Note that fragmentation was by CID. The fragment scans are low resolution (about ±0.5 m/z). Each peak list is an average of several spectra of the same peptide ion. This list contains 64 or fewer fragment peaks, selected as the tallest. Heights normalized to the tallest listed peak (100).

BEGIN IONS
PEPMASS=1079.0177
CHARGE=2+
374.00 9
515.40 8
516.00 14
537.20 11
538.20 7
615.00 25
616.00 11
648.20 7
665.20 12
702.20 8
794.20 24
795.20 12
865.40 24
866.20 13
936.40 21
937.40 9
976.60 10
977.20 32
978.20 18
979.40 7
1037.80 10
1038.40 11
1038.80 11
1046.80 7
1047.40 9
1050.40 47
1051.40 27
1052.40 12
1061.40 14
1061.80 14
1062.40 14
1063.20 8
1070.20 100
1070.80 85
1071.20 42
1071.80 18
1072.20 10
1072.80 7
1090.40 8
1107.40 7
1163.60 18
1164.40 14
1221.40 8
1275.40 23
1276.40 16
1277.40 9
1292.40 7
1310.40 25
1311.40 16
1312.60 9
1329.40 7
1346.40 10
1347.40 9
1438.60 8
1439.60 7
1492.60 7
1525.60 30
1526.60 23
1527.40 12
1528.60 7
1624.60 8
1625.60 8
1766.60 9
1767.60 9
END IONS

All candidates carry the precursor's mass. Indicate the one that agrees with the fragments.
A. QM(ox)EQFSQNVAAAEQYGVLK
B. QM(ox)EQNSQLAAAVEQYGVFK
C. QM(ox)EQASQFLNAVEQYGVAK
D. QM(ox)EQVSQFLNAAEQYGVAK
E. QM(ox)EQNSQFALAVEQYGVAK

Candidate D: QM(ox)EQVSQFLNAAEQYGVAK.

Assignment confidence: high, 99%
Annotation: 374.00: y4 | 516.00: b4-NH3 | 537.20: y5 | 615.00: b5-NH3 | 616.00: b5-NH3 isotope | 648.20: y6-NH3 | 665.20: y6 | 702.20: b6-NH3 | 794.20: y7 | 795.20: y7 isotope | 865.40: y8 | 936.40: y9 | 937.40: y9 isotope | 977.20: b8-NH3 | 978.20: b8-NH3 isotope | 1050.40: y10 | 1051.40: y10 isotope | 1070.20: parent-H2O^2 | 1070.80: parent-NH3^2 | 1090.40: b9-NH3 | 1107.40: b9 | 1163.60: y11 | 1164.40: y11 isotope | 1221.40: b10 | 1275.40: b11-NH3 | 1276.40: b11-NH3 isotope | 1292.40: b11 | 1310.40: y12 | 1311.40: y12 isotope | 1346.40: b12-NH3 | 1347.40: b12-NH3 isotope | 1438.60: y13 | 1439.60: y13 isotope | 1492.60: b13 | 1525.60: y14 | 1526.60: y14 isotope | 1624.60: y15 | 1625.60: y15 isotope | 1766.60: b15-NH3 | 1767.60: b15-NH3 isotope